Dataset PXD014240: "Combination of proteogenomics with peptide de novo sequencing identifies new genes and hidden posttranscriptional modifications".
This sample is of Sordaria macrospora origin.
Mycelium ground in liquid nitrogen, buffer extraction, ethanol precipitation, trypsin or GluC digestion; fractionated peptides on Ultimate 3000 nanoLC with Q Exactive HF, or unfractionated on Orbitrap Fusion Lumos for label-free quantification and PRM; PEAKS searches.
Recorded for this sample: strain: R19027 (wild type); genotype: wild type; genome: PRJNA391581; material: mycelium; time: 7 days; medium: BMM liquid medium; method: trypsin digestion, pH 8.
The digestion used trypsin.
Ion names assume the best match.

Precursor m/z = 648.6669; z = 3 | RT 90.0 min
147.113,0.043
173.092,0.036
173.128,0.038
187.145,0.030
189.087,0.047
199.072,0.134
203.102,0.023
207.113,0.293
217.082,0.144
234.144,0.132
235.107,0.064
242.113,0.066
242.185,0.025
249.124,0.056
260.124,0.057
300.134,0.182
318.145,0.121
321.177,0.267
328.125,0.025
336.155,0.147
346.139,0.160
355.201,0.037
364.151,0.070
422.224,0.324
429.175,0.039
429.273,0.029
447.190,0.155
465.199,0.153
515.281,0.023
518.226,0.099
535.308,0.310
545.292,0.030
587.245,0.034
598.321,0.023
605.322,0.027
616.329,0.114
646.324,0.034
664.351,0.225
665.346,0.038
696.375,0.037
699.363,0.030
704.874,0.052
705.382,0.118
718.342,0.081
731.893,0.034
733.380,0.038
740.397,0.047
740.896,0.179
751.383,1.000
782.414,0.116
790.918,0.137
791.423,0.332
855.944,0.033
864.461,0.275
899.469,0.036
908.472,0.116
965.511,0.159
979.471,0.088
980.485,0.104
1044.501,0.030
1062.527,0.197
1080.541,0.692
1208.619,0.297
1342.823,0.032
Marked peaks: 147.113 is y1 | 234.144 is y2 | 321.177 is y3 | 422.224 is y4 | 535.308 is y5 | 664.351 is y6 | 751.383 is y7 | 965.511 is y9 | 704.874 is y13^2+ | 740.397 is y14^2+ | 790.918 is y15^2+ | 217.082 is b2 | 364.151 is b3 | 465.199 is b4 | 979.471 is b9 | 203.102 is y4-17^2+ | 733.380 is y7-18 | 696.375 is y13-17^2+ | 731.893 is y14-17^2+ | 782.414 is y15-17^2+ | 855.944 is y16-17^2+ | 899.469 is y17-17^2+ | 199.072 is b2-18 | 346.139 is b3-18 | 447.190 is b4-18 | 518.226 is b5-18 | 718.342 is b7-18 | 189.087 is a2 | 336.155 is a3 | 173.092 is int. TA | 207.113 is int. SF-28 | 235.107 is int. SF | 242.113 is int. TAS-18 | 242.185 is int. LK | 249.124 is int. FT | 260.124 is int. TAS
Proposed peptide: (ac)-SSFTASLKDTLSELTSSK (confidence 0.99)
Modified residues: acetylation on the N-terminus; Theoretical neutral mass: 1942.9735 Da; Precursor error: +2.8 ppm; Matched intensity: 60%; Bonds covered: 12 of 17; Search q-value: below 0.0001; Source protein: Uncharacterized protein (SMACR_00612, A0A8S8ZL82); Residues the ladder does not order: S1-S2, S6-D9, T10-L11